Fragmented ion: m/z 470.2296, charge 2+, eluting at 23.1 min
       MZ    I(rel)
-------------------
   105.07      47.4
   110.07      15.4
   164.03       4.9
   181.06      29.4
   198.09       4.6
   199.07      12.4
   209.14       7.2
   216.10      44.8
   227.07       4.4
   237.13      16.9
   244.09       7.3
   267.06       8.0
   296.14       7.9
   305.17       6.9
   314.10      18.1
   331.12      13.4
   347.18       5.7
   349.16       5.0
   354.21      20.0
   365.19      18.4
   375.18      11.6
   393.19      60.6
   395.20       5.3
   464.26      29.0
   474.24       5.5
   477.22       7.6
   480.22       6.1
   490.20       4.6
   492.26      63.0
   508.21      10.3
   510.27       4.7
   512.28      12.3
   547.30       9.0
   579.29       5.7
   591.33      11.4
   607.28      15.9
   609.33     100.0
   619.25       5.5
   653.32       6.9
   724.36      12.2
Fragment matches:
354.21 y3
512.28 y5
609.33 y6
305.17 y6^2
724.36 y7
216.10 b2
331.12 b3
591.33 y6-H2O
198.09 b2-H2O
199.07 b2-NH3
314.10 b3-NH3
296.14 int GTH
393.19 int PGTH
395.20 int GTHV
492.26 int PGTHV
110.07 imm(H)
Proposed peptide: SQDPGTHVV
Assignment confidence: secure
Mods: none; Molecular formula: C39H62N12O15; Matched intensity: 60%; Taxon: Homo sapiens; Residues the ladder does not order: S1-Q2, G5-T6, H7-V9

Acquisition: The analysed material came from Homo sapiens. Experimental condition: run type: fraction series; strain: SK-N-MC expressing HLA-A*02:01; material: cells; health: Ewing sarcoma; treatment: untreated; extract: HLA class I peptides (bb7.2 immunoprecipitation); fraction: 9. There was no protease digestion in this experiment. Instrument | Orbitrap Fusion.